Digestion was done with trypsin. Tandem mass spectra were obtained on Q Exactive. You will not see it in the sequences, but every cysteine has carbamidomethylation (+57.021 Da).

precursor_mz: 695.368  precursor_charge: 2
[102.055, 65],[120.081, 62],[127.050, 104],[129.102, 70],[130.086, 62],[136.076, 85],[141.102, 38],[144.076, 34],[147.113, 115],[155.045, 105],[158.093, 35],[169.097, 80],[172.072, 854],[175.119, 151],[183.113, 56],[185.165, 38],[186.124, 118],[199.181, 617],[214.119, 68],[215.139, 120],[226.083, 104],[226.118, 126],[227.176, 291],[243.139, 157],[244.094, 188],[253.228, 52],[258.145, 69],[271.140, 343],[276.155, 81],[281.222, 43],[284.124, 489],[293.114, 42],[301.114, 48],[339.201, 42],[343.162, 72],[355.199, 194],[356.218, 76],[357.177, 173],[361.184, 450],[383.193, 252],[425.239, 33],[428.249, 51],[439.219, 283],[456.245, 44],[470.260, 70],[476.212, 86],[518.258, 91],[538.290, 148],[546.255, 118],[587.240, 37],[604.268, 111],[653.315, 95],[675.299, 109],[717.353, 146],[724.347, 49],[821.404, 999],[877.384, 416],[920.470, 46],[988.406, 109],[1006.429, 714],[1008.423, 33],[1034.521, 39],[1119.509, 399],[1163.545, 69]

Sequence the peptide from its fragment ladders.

With m/z 695.368 and charge 2+, the precursor has a neutral mass of 1388.721 Da.

y ions read from the C-terminal end; the starting point is water plus a proton (19.018):
y1 147.113: +128.095 = K
y2 276.155: +129.042 = E
y3 439.219: +163.064 = Y
y4 538.290: +99.071 = V
y5 653.315: +115.025 = D
y6 724.347: +71.032 = A
y7 821.404: +97.057 = P
y8 920.470: +99.066 = V
y9 1034.521: +114.051 = N
Interval from the last y ion to the full peptide (MH+): 355.21 = a gap that this step does not resolve

Stepping through the b ions from the N-terminus, beginning from a proton (1.007):
b2 227.176: +226.169 = a gap consistent with L/I + L/I
b3 356.218: +129.042 = E
b4 470.260: +114.042 = N

Sequence with mass gaps: [226.169]ENVPADVYEK.

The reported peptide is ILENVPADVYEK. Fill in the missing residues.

226.169 Da is IL, whose residues add up to 226.168.
The whole peptide comes to 1388.719 Da, against 1388.721 measured.

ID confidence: 99%
Fragment ions: 821.404 y7; 199.181 a2; 284.124 internal PAD; 227.176 b2; 439.219 y3; 383.193 internal VPAD; 357.177 internal LEN; 538.290 y4; 546.255 internal PADVY; 147.113 y1; 675.299 internal PADVYE; 653.315 y5; 136.076 immonium Y; 276.155 y2; 356.218 b3; 343.162 internal ENV; 129.102 y1-H2O; 470.260 b4; 258.145 y2-H2O; 102.055 immonium E; 130.086 y1-NH3; 724.347 y6; 920.470 y8; 456.245 internal LENV; 1034.521 y9